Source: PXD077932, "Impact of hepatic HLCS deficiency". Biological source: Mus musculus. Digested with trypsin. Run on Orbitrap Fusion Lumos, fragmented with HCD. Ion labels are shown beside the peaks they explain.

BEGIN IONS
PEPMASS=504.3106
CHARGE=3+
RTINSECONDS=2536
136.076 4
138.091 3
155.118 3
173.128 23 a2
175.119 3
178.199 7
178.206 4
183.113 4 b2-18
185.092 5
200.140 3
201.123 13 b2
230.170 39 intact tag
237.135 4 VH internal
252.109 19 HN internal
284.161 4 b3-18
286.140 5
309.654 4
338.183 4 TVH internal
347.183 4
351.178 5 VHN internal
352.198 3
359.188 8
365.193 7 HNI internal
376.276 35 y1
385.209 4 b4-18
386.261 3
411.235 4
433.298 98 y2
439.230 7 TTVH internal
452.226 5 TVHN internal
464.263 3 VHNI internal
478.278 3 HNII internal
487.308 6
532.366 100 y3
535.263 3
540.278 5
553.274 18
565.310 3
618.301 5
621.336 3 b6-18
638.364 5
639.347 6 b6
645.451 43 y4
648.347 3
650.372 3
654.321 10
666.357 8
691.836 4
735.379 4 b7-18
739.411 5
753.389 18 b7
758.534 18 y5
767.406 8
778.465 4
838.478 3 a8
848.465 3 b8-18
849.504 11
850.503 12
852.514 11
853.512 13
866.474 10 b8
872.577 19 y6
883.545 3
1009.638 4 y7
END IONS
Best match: VTTTVHNIIVGK[+229.1629]
Probability: 99%
Alternative assignments: none
Modified residues: a TMT 6/10/11-plex tag on K12; Chemical formula: C65[13C]4H120N17[15N]O19; Monoisotopic mass: 1509.9082 Da; Precursor mass error: +1.2 ppm; Share of listed intensity explained: 72%; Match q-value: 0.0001; Observed mass: 1509.910 Da